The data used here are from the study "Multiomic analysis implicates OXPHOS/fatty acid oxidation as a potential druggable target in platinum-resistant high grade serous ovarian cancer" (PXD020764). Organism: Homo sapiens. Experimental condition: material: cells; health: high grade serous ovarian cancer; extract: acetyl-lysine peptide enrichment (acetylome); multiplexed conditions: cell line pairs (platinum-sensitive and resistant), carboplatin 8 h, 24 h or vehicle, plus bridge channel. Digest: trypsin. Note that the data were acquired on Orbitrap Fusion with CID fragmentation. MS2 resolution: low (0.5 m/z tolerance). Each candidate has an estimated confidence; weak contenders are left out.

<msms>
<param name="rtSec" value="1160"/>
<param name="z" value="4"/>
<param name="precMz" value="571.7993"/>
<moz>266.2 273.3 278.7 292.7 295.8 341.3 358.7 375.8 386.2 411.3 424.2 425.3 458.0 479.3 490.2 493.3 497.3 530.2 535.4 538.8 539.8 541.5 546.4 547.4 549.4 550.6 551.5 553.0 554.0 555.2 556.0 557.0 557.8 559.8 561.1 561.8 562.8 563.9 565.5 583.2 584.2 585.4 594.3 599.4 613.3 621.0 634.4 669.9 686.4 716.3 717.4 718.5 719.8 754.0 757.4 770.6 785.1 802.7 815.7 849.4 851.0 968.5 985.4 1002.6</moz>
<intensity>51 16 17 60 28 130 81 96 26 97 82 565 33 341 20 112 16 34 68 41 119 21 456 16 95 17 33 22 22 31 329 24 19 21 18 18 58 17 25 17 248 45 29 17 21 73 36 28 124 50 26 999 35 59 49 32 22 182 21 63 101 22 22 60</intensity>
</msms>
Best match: [TMT6plex]-GHC[Carbamidomethyl]PPAPAK[Acetyl]PM[Oxidation]HPENK[TMT6plex]
Est. probability: 99%
Not ruled out: none close
Modified residues: a TMT 6/10/11-plex tag on the N-terminus, carbamidomethylation on C3, acetylation on K9, oxidation on M11 and a TMT 6/10/11-plex tag on K16
Molecular formula: C94[13C]8H160N26[15N]2O27S2
Bonds covered: 9 of 15
Species: Homo sapiens
Measured neutral mass: 2283.168 Da
Order taken from the database: G1-H2, A8-K9, P10-H12, P13-E14, N15-K16
Interpreted peaks: 718.5 = y10(2+); 425.3 = b6(2+); 479.3 = y10(3+); 556.0 = b13(3+) or a3; 584.2 = b3; 802.7 = y12(2+); 341.3 = b4(2+); 851.0 = y13(2+); 549.4 = y7(2+); 424.2 = b2; 358.7 = y4(2+); 849.4 = b6; 754.0 = y11(2+); 585.4 = b3+i; 594.3 = b9(2+); 669.9 = y9(2+); 490.2 = y2